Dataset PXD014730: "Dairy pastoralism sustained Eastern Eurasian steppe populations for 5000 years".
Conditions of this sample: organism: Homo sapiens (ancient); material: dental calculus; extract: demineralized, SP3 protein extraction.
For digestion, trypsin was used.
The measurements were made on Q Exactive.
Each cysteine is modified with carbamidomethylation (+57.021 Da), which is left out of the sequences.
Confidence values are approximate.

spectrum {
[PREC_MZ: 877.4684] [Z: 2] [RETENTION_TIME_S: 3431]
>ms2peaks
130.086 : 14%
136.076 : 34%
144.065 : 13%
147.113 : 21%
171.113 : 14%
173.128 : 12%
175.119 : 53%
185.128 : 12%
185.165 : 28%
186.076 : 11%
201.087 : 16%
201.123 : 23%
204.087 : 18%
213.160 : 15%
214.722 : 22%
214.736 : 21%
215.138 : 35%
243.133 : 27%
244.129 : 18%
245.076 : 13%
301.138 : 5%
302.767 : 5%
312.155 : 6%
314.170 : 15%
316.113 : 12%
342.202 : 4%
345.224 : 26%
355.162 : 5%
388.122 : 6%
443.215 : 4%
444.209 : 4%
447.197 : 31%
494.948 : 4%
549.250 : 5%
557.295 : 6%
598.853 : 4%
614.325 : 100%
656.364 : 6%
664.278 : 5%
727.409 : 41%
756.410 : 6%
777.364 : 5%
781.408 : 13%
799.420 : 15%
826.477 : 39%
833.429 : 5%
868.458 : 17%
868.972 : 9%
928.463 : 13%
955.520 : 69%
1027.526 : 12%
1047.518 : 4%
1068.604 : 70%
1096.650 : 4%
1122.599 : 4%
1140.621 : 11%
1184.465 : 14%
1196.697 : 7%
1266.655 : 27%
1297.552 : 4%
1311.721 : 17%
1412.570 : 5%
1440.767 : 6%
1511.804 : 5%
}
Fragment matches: 175.119 is y(1) +R, 345.224 is y(3) +VA, 614.325 is y(6) +PGD, 727.409 is y(7) +I, 826.477 is y(8) +V, 955.520 is y(9) +E, 1068.604 is y(10) +L, 1196.697 is y(11) +K, 598.853 is y(11)^2, 1311.721 is y(12) +D, 656.364 is y(12)^2, 1440.767 is y(13) +E, 1511.804 is y(14) +A, 756.410 is y(14)^2, 243.133 is b(2) +EI, 314.170 is b(3) +A, 443.215 is b(4) +E, 799.420 is b(7) +DKL, 928.463 is b(8) +E, 1027.526 is b(9) +V, 1140.621 is b(10) +I, 781.408 is b(7)-H2O, 1122.599 is b(10)-H2O, 215.138 is a(2), 868.458 is precursor-H2O^2, 171.113 is VA internal, 185.128 is IA internal, 185.165 is VI-CO internal, 201.087 is AE internal, 213.160 is VI internal, 244.129 is DK internal, 245.076 is ED internal, 316.113 is AED internal, 342.202 is LEV internal, 444.209 is AEDK internal
Ranked matches:
1. EIAEDKLEVIPGDVAR - very high, 99%
Mods: none; Formula: C76H128N20O27; Calculated monoisotopic mass: 1752.9258 Da; Mass error: -2.0 ppm; Intensity explained: 69%; Cleavages seen: 11 of 15; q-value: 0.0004; Precursor neutral mass: 1752.922 Da; Order taken from the database: E1-I2, P11-D13, V14-A15